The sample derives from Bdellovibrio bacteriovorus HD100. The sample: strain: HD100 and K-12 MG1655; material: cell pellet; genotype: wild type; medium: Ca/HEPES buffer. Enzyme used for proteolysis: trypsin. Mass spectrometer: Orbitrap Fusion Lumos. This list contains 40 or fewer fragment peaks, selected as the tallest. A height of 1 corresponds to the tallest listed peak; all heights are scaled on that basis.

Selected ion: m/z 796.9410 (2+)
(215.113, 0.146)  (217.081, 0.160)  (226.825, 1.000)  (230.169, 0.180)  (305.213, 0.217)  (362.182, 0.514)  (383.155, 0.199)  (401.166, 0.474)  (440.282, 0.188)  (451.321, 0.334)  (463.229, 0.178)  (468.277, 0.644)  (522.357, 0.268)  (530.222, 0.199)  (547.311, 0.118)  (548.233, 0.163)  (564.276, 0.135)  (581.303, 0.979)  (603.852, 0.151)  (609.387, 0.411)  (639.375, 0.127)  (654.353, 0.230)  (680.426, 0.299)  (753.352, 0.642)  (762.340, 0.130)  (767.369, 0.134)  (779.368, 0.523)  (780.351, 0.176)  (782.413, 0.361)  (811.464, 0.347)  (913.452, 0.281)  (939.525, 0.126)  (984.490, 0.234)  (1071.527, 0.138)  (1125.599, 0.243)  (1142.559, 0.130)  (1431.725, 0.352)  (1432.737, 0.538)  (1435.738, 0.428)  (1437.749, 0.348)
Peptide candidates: {"[TMTpro]-YWQMASAK[TMTpro]": 0.99}
Chemical formula: C61[13C]14H115N13[15N]4O18S; Calculated mass: 1591.8678 Da; Matched intensity: 36%; Bond coverage: 7 of 7; Protein: Uncharacterized protein (Bd2910, Q6MJ73); Position in protein: 270-277; Precursor neutral mass: 1591.867 Da; Order not shown by the fragments: none
Ion assignments:
b(1)	468.28
y(3)	609.39
b(3)	782.41
y(5)	811.46
y(1)	451.32
y(4)	680.43
b(4)	913.45
y(2)	522.36
y(7)	1125.60
b(5)	984.49
b(2)	654.35
intact tag	305.21
a(1)	440.28
b(6)	1071.53
b(7)	1142.56
y(6)	939.53